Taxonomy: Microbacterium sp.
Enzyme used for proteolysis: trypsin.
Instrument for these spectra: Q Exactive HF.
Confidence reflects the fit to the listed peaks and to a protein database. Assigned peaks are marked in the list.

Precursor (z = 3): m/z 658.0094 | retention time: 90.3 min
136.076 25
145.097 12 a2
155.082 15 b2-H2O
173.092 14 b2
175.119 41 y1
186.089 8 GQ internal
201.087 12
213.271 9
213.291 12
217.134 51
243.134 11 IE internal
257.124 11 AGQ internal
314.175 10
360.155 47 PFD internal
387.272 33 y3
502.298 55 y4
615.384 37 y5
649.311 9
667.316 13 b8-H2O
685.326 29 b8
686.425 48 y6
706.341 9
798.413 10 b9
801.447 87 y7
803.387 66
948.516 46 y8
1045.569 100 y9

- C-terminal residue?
  R, arginine.

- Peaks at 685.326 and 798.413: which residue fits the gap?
  With a residue mass of 113.084, leucine or isoleucine (L/I) matches the gap of 113.087.

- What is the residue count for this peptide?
  The peptide is 19 residues long.

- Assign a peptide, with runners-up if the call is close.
  TAGQAQGAIEPFDAIDVIR (99%)

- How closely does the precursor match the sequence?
  The theoretical m/z is 658.0093, which gives an error of +0.1 ppm.

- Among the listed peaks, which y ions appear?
  y1, y3, y4, y5, y6, y7, y8 and y9.